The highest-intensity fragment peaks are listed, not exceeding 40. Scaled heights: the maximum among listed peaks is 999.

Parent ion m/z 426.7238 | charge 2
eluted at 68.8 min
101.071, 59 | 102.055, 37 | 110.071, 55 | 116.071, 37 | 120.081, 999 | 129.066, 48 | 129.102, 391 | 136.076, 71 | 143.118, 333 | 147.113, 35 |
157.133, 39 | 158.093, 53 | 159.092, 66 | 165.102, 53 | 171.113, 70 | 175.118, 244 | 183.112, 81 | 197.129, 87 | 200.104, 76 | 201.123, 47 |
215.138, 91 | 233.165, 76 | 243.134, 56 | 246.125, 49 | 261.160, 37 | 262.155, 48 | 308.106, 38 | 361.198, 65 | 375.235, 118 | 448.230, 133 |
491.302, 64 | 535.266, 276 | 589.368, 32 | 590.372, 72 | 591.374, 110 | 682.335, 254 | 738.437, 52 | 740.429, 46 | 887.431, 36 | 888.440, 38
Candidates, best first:
- GLFC[Carbamidomethyl]LSR - 99%
Modifications: carbamidomethylation on C4
Theoretical neutral mass: 851.4324 Da
Precursor error: +0.8 ppm
Intensity explained: 57%
Cleavages seen: 4 of 6
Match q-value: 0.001
Source protein: citrate synthase (unknown stereospecificity) (gltA2, Q1LFR5)
Position in protein: 233-239
Neutral mass: 851.433 Da
Ions assigned:
mz,ion
120.081,imm F
143.118,a2
535.266,y4
682.335,y5
175.118,y1
375.235,y3
183.112,internal LS-H2O
233.165,internal LF-CO
171.113,b2
158.093,y1-NH3
201.123,internal LS
308.106,internal FC[Carbamidomethyl]
261.160,internal LF

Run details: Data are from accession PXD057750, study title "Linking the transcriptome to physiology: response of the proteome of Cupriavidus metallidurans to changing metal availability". Species of origin: Cupriavidus metallidurans CH34. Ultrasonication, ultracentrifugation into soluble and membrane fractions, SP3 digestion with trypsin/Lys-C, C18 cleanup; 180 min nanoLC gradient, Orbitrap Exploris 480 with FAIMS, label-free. Conditions of this sample: medium: Tris-buffered mineral salt medium with sodium gluconate. Digestion enzyme: trypsin. Spectra from Orbitrap Exploris 480, fragmentation method HCD.